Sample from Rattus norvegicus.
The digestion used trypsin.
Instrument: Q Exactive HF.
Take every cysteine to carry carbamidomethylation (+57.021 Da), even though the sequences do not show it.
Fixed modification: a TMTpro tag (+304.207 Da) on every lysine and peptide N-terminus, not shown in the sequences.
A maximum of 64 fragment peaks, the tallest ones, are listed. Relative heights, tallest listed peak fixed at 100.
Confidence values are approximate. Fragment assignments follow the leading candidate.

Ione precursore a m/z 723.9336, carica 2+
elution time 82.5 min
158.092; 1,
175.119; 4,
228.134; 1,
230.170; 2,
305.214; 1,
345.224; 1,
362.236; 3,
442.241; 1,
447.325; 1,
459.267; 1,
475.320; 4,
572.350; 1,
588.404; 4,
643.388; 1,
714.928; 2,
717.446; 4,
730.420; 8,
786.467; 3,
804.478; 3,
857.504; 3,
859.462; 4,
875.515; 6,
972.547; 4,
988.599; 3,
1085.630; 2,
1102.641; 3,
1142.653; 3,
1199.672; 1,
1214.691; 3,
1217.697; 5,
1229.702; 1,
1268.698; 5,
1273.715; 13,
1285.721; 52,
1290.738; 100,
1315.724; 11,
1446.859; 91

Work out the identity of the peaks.
y_1 +R 175.119
y_3 +LG 345.224
y_4 +N 459.267
y_5 +L 572.350
y_6 +A 643.388
y_7 +S 730.420
y_8 +E 859.462
y_9 +I 972.547
y_10 +L 1085.630
b_1 +G 362.236
b_2 +L 475.320
b_3 +I 588.404
b_4 +E 717.446
b_5 +S 804.478
b_6 +A 875.515
b_7 +L 988.599
b_8 +N 1102.641
y_1-NH3 158.092
y_4-NH3 442.241
b_5-H2O 786.467
b_6-H2O 857.504
a_2 447.325
p-H2O^2+ 714.928
p 1446.859
whole tag 305.214

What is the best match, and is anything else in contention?
GLIESALNLGR (prob. 99%)

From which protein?
Protein RUFY3 (Rufy3, Q5FVJ0), residues 82 to 92.

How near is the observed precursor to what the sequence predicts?
The deviation from the calculated m/z of 723.9336 is 0.0 ppm.

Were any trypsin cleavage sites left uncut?
None.

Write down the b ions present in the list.
b1, b2, b3, b4, b5, b6, b7 and b8.